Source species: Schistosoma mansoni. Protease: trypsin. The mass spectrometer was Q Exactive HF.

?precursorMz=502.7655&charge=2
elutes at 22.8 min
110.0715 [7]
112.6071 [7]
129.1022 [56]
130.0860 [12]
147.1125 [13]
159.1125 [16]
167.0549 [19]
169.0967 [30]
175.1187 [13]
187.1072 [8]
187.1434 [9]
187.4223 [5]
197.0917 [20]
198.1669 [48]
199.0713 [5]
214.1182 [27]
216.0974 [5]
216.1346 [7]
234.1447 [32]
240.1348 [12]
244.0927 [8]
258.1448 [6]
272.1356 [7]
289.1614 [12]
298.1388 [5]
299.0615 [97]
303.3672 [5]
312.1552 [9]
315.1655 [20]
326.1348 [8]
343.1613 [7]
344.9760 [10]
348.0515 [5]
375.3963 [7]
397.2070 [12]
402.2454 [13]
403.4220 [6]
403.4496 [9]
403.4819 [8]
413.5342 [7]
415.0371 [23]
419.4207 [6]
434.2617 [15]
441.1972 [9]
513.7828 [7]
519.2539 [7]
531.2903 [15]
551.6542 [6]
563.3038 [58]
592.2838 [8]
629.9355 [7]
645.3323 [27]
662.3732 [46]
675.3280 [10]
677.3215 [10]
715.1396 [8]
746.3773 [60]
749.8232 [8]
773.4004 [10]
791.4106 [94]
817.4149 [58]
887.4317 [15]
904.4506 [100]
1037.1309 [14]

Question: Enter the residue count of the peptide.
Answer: A total of 9 residues.

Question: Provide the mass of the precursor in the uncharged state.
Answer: Using (m/z − 1.00728) × 2, the mass is 1003.516 Da.

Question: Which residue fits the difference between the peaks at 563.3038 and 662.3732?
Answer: The distance between the peaks is 99.0694, which fits the residue mass of valine (V), 99.0684.

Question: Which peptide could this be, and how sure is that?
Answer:
- VNEVETVSK (0.99)

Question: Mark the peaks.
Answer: 129.1022 = y1-H2O, 130.0860 = y1-NH3, 147.1125 = y1, 197.0917 = b2-NH3, 214.1182 = b2, 216.1346 = y2-H2O, 234.1447 = y2, 315.1655 = a3, 326.1348 = b3-NH3, 343.1613 = b3, 434.2617 = y4, 563.3038 = y5, 662.3732 = y6, 773.4004 = y7-H2O, 791.4106 = y7

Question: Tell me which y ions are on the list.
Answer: y1, y2, y4, y5, y6 and y7.

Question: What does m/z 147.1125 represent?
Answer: Assignment for m/z 147.1125: y1, i.e. the last residue (K), charge 1+.

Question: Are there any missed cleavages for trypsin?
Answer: Missed cleavages: none.